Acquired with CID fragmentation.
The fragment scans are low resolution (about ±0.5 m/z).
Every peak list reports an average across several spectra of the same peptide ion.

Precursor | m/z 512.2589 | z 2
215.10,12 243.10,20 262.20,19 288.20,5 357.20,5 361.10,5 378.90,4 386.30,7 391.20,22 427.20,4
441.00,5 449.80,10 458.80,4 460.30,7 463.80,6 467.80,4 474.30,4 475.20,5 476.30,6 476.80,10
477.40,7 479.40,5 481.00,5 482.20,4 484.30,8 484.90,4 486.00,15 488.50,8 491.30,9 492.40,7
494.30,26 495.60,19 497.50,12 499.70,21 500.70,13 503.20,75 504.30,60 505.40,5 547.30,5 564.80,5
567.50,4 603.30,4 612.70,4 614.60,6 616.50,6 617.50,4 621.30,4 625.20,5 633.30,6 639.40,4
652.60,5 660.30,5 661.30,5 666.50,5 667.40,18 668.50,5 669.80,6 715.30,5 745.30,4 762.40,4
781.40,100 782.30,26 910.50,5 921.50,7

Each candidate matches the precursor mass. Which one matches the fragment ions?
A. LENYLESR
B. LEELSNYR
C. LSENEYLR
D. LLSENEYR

LENYLESR, option A. Tally of matched b and y ions: 10 for A, 6 for B, 2 for C and 1 for D.

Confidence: confident
Annotated peaks: 215.10 [a2], 243.10 [b2], 262.20 [y2], 357.20 [b3], 391.20 [y3], 503.20 [parent-18(2+)], 504.30 [y4], 505.40 [y4 13C], 633.30 [b5], 667.40 [y5], 668.50 [y5 13C], 745.30 [b6-17], 762.40 [b6], 781.40 [y6], 782.30 [y6 13C], 910.50 [y7]